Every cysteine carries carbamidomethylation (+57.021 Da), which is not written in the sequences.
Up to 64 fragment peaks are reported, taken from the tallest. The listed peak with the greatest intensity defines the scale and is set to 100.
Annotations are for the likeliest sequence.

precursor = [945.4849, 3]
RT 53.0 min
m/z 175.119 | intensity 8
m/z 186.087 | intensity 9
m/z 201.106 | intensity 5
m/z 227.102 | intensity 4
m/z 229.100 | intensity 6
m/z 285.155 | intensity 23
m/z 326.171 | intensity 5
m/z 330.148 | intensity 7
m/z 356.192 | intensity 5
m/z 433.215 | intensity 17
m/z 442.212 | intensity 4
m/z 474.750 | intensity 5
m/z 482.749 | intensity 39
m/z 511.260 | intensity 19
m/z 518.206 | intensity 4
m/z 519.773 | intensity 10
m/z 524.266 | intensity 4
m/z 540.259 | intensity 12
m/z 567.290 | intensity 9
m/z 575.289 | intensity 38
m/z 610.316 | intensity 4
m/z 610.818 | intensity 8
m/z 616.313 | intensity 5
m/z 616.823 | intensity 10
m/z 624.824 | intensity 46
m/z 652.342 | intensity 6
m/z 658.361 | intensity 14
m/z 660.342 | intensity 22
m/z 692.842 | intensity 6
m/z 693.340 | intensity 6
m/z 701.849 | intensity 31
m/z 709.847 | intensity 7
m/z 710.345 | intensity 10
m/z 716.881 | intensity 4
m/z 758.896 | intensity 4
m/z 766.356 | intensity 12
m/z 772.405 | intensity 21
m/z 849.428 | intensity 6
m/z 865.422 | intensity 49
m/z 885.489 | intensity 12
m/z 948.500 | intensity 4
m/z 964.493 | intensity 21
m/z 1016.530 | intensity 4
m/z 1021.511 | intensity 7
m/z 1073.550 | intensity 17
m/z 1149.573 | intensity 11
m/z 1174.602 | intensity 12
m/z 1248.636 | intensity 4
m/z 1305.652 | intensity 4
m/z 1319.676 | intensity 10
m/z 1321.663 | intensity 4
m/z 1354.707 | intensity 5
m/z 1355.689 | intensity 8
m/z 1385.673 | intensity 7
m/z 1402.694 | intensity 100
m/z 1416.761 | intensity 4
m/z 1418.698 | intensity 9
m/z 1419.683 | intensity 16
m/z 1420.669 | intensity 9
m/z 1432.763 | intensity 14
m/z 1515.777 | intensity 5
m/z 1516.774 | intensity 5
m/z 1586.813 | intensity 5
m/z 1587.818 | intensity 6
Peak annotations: 175.119 = y1 | 658.361 = y6 | 772.405 = y7 | 885.489 = y8 | 1016.530 = y9 | 1073.550 = y10 | 1174.602 = y11 | 1402.694 = y13 | 701.849 = y13^2 | 1515.777 = y14 | 1586.813 = y15 | 540.259 = b5 | 766.356 = b7 | 865.422 = b8 | 433.215 = b8^2 | 964.493 = b9 | 482.749 = b9^2 | 1021.511 = b10 | 511.260 = b10^2 | 1149.573 = b11 | 575.289 = b11^2 | 1248.636 = b12 | 624.824 = b12^2 | 1319.676 = b13 | 660.342 = b13^2 | 1432.763 = b14 | 716.881 = b14^2 | 1385.673 = y13-NH3 | 692.842 = y13-H2O^2 | 693.340 = y13-NH3^2 | 616.313 = b12-NH3^2 | 1321.663 = b26-H2O^2 | 186.087 = int GQ | 201.106 = int PM-CO | 227.102 = int PE | 229.100 = int PM | 285.155 = int VGQ | 326.171 = int PEV | 330.148 = int PMT | 356.192 = int GQVA | 518.206 = int PMTGM | 610.316 = int PEVVGQ | 1516.774 = y14 13C | 1587.818 = y15 13C
Rank 1: M(ox)AHIAPEVVGQVAIPMTGMINGNQAIR (prob. 99%)
Mods: oxidation on M1
Chemical formula: C121H204N36O36S3
Monoisotopic mass: 2833.4401 Da
Explained intensity: 83%
Species: Homo sapiens
Neutral mass: 2833.433 Da

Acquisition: Species: Homo sapiens. Note that fragmentation was by HCD.